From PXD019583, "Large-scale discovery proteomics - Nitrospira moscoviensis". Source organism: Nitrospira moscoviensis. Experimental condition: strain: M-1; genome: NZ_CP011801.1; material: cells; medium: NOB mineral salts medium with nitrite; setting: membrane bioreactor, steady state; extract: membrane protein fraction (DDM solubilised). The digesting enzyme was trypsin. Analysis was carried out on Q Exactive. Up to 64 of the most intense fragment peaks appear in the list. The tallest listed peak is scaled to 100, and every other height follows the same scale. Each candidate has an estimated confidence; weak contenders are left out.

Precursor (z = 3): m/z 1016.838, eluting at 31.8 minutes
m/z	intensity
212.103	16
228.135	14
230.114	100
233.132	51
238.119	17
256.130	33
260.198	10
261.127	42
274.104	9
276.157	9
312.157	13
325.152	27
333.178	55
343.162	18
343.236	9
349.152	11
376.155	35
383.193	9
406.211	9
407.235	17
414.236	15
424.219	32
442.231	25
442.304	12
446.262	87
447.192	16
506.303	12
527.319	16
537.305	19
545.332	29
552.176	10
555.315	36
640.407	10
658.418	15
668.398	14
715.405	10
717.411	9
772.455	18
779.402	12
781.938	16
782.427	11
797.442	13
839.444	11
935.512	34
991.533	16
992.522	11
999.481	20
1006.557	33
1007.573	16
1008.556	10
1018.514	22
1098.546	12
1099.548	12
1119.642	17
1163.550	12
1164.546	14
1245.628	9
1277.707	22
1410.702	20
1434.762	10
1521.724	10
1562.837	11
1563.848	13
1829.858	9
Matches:
* TQPGTSVLIEGHC[Trioxidation]DERGTLAYNLVLGEK [moderate]
Measured neutral mass: 3047.492 Da
Assigned peaks:
  212.103 b2-H2O
  228.135 int NL
  230.114 b2
  238.119 int PGT-H2O
  256.130 int PGT
  276.157 y2
  333.178 y3
  343.162 int PGTS
  349.152 int AYN
  442.231 int PGTSV
  446.262 y4
  527.319 y5-H2O
  545.332 y5
  552.176 int C[Trioxidation]DER
  555.315 int PGTSVL
  640.407 y6-H2O
  658.418 y6
  717.411 y13++
  772.455 y7
  781.938 y14++
  839.444 y15++
  935.512 y8
  1006.557 y9
  1119.642 y10
  1277.707 y12
  1562.837 y14
  1563.848 y14 M+1